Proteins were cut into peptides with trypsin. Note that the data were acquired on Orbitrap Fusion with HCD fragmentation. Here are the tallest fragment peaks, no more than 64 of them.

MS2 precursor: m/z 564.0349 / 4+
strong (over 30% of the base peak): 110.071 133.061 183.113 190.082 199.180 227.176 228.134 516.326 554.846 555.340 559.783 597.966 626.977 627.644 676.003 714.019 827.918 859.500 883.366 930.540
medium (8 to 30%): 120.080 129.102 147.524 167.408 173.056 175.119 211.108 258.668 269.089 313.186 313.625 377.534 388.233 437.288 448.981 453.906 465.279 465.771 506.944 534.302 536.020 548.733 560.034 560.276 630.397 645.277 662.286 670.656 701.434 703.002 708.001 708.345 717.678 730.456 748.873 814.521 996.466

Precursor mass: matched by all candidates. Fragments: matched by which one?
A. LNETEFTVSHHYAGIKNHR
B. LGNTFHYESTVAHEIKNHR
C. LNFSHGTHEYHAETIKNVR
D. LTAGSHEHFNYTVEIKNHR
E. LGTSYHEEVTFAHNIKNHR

Final answer: C, LNFSHGTHEYHAETIKNVR. Matching the b and y ions to the spectrum gives 4 for A, 2 for B, 16 for C, 2 for D and 2 for E.

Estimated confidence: 0.99
Ion assignments: y18+++ = 714.019, y17+++ = 676.003, imm(H) = 110.071, y14++ = 827.918, y15+++ = 597.966, y16+++ = 626.977, precursor-NH3++++ = 559.783, y8 = 930.540, y4 = 516.326, b2 = 228.134, y7 = 859.500, y6 = 730.456, imm(F) = 120.080, y9++ = 534.302, y8++ = 465.771, b2-NH3 = 211.108, y3 = 388.233, precursor-NH3++++ 13C = 560.034, y11+++ = 453.906, y1 = 175.119, y4++ = 258.668